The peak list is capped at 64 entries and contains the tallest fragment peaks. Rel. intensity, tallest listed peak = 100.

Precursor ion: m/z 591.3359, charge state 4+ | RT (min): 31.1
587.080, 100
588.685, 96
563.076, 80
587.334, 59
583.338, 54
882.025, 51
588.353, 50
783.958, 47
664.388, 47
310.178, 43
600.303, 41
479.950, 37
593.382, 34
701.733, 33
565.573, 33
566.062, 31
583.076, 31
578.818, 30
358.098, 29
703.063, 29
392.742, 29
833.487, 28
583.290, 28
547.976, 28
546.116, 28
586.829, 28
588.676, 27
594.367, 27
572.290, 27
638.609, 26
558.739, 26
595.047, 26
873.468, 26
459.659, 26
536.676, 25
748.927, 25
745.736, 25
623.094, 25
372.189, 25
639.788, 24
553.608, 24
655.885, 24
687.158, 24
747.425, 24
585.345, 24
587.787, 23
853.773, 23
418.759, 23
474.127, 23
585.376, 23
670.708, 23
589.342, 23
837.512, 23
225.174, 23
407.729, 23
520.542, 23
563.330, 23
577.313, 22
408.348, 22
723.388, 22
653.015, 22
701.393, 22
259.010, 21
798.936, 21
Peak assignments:
y2	310.18
y6^2	418.76
y10^2	655.89
y12^2	783.96
y13^2	833.49
y14^2	882.03
y14^3	588.35
y16^3	664.39
b3	372.19
b5	600.30
b10^2	583.34
y4-H2O	577.31
parent-H2O^4	586.83
parent-NH3^4	587.08
parent-NH3^4 13C	587.33
y14^3 13C	588.69
ID: NKELDPVQKLFVDKIREYK (prob. 0.90)
Mods: none
Error: +3.7 ppm
Cleavages seen: 8 of 18
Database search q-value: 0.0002
Stretches of unproven order: N1-E3, L4-D5, Q8-K9, F11-D13, K14-E17, Y18-K19

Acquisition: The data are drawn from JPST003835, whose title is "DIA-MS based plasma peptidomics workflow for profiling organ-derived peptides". The sample analysed here came from Mus musculus. Sample conditions: material: liver; extract: endogenous peptide extract. No protease step here; the peptides were measured undigested. Source instrument: timsTOF HT.